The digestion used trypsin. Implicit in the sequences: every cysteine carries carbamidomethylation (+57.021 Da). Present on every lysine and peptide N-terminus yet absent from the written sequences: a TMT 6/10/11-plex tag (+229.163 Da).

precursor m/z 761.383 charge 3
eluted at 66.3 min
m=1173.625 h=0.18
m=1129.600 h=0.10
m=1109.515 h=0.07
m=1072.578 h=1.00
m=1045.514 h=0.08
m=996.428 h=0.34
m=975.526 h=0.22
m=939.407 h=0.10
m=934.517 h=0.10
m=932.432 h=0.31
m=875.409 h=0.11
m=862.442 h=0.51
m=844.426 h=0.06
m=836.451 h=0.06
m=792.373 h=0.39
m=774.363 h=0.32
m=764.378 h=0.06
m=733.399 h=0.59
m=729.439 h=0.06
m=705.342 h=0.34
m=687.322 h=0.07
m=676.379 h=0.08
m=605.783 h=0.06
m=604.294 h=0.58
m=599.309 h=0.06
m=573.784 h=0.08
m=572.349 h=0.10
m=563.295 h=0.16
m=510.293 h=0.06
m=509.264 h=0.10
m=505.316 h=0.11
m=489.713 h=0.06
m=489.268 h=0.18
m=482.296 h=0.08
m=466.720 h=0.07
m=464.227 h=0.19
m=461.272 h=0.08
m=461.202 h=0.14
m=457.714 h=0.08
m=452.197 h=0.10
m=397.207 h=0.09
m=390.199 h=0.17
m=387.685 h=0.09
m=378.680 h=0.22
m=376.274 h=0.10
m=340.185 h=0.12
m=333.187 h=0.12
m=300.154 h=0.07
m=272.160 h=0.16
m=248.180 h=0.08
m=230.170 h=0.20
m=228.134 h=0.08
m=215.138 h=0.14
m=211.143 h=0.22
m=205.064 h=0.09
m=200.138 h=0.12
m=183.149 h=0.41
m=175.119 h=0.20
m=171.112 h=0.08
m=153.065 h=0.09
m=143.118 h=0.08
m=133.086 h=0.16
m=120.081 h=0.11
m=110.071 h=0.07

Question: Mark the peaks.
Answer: 175.119 = y1 +R, 333.187 = y3 +GT, 464.227 = y4 +M, 563.295 = y5 +V, 676.379 = y6 +L, 733.399 = y7 +G, 862.442 = y8 +E, 975.526 = y9 +L, 1072.578 = y10 +P, 1173.625 = y11 +T, 390.199 = b1 +C, 489.268 = b2 +V, 604.294 = b3 +D, 705.342 = b4 +T, 792.373 = b5 +S, 939.407 = b6 +M(ox), 996.428 = b7 +G, 1109.515 = b8 +L, 844.426 = y8-H2O, 774.363 = b5-H2O, 875.409 = b6-CH4SO, 932.432 = b7-CH4SO, 1045.514 = b8-CH4SO, 461.272 = a2, 764.378 = a5, 143.118 = internal GL-CO, 171.112 = internal GL, 183.149 = internal PL-CO, 205.064 = internal M(ox)G, 211.143 = internal PL, 215.138 = internal LT, 272.160 = internal GLT, 300.154 = internal LEG, 340.185 = internal PLE, 397.207 = internal PLEG, 510.293 = internal PLEGL, 230.170 = intact tag

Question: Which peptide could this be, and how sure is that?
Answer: CVDTSM(ox)GLTPLEGLVMGTR
Chance of being right: 99%
Other possibilities: none in contention

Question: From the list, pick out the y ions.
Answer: y1, y3, y4, y5, y6, y7, y8, y9, y10 and y11.

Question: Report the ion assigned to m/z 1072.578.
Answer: m/z 1072.578 is y10: the last 10 residues (PLEGLVMGTR), charge 1+.

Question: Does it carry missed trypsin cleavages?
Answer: No site was missed.